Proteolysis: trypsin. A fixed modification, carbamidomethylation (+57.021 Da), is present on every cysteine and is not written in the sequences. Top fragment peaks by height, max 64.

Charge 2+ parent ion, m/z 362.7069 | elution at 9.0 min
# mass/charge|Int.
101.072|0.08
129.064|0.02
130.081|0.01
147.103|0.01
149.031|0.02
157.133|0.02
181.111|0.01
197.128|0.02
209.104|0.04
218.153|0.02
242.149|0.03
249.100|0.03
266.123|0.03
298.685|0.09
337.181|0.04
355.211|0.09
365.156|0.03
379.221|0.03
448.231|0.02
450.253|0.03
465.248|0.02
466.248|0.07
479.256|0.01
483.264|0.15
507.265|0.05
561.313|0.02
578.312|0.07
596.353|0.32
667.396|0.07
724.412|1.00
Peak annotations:
m/z 218.153: y(2)
m/z 355.211: y(3)
m/z 483.264: y(4)
m/z 596.353: y(5)
m/z 298.685: y(5)^2+
m/z 667.396: y(6)
m/z 129.064: b(2)
m/z 242.149: b(3)
m/z 507.265: b(5)
m/z 578.312: b(6)
m/z 466.248: y(4)-17
m/z 101.072: a(2)
m/z 724.412: parent
m/z 181.111: internal HA-28
m/z 209.104: internal HA
m/z 266.123: internal QH
m/z 450.253: internal ALQH
Potential peptides:
- GALQHAK, almost certain, 99%
Mods: none | Mass error: -4.9 ppm | Observed mass: 723.399 Da | Stretches of unproven order: none